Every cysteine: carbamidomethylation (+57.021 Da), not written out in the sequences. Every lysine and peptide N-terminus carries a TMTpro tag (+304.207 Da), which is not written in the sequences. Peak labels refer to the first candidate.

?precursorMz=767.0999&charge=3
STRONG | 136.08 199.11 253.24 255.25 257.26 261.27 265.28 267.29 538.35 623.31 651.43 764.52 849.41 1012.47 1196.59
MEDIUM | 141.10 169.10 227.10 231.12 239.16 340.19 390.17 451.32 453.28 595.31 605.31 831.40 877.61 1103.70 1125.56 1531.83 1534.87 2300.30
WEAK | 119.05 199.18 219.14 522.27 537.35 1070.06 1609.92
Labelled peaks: 136.08 Y immonium | 199.11 int(TP) | 227.10 int(PE) | 340.19 int(PEI) | 390.17 int(PEY) | 451.32 y1 | 522.27 b2 | 538.35 y2 | 595.31 a3 | 623.31 b3 | 651.43 y3 | 764.52 y4 | 831.40 b5-H2O | 849.41 b5 | 877.61 y5 | 1012.47 b6 | 1103.70 y7 | 1125.56 b7 | 1196.59 b8
First choice: CGTPEYLAPEIILSK
Match confidence: 0.99
Other contenders: none in contention
Formula: C92[13C]14H173N19[15N]4O30S | Precursor mass error: -0.5 ppm | Bonds covered: 11 of 14 | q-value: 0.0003 | Observed mass: 2298.278 Da | Specificity: one end was not made by the enzyme

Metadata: The sample under study is from Cricetulus griseus. Experimental condition: run type: fraction series; strain: CHO-K1 GS; material: cells; extract: tryptic peptides, high pH reversed-phase fraction; fraction: fraction 3. Proteolysis was carried out with trypsin. Instrument for these spectra: timsTOF Pro.